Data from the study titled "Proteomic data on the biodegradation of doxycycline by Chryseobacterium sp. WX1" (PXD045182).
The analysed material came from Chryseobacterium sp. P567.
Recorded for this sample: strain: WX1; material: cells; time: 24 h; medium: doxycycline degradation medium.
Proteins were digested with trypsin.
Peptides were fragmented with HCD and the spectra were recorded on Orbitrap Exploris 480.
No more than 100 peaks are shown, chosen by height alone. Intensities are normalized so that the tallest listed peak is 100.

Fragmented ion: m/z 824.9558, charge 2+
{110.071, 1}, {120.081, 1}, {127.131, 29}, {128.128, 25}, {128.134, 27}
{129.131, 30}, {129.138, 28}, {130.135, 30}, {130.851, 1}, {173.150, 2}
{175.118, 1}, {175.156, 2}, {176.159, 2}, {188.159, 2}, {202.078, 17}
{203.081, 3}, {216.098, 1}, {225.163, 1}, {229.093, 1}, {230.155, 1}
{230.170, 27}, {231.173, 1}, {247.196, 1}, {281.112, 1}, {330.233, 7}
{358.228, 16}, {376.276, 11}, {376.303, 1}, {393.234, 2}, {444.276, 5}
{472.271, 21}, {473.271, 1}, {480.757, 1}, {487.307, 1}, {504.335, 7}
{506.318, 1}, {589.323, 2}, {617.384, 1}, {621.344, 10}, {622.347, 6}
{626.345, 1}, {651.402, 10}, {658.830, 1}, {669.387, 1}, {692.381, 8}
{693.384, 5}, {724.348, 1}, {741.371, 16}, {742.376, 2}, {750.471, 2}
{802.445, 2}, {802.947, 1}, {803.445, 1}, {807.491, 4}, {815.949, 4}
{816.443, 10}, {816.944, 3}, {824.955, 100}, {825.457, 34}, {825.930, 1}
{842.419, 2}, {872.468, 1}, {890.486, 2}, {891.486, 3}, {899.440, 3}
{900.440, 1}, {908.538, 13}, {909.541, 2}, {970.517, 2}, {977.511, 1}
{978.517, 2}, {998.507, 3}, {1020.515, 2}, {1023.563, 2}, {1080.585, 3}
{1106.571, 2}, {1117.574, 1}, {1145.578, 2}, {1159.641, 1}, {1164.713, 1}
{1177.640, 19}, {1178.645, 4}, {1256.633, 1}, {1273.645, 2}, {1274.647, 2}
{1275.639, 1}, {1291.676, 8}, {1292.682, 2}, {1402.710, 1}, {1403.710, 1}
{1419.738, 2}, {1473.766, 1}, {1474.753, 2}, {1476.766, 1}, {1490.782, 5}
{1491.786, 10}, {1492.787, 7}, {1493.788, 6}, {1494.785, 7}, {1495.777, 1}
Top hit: (tmt)-QNPGDTGVFQK(tmt)
Certainty: very strong
Calculated monoisotopic mass: 1647.8986 Da
Precursor mass error: -1.0 ppm
Intensity explained: 79%
Backbone bonds with an ion: 10 of 10
Protein: SusC/RagA family TonB-linked outer membrane protein (EU348_04210, A0A411DJ50)
Protein positions: 821-831
Peptide ends: one end was not made by the enzyme
Residues the ladder does not order: none
Identified fragments: 120.081 (immonium F), 127.131 (reporter ion), 128.128 (reporter ion), 128.134 (reporter ion), 129.131 (reporter ion), 129.138 (reporter ion), 130.135 (reporter ion), 230.170 (intact tag), 231.173 (intact tag M+1), 330.233 (a1), 358.228 (b1), 376.276 (y1), 444.276 (a2), 472.271 (b2), 473.271 (b2 M+1), 487.307 (y2-NH3), 504.335 (y2), 589.323 (y9++), 626.345 (b4), 651.402 (y3), 724.348 (b5-NH3), 741.371 (b5), 742.376 (b5 M+1), 750.471 (y4), 807.491 (y5), 815.949 (prec-H2O++), 816.443 (prec-NH3++), 816.944 (prec-NH3++ M+1), 824.955 (prec++), 825.457 (prec++ M+1), 842.419 (b6), 899.440 (b7), 900.440 (b7 M+1), 908.538 (y6), 909.541 (y6 M+1), 970.517 (a8), 998.507 (b8), 1023.563 (y7), 1080.585 (y8), 1145.578 (b9), 1177.640 (y9), 1178.645 (y9 M+1), 1273.645 (b10), 1274.647 (b10 M+1), 1291.676 (y10), 1292.682 (y10 M+1)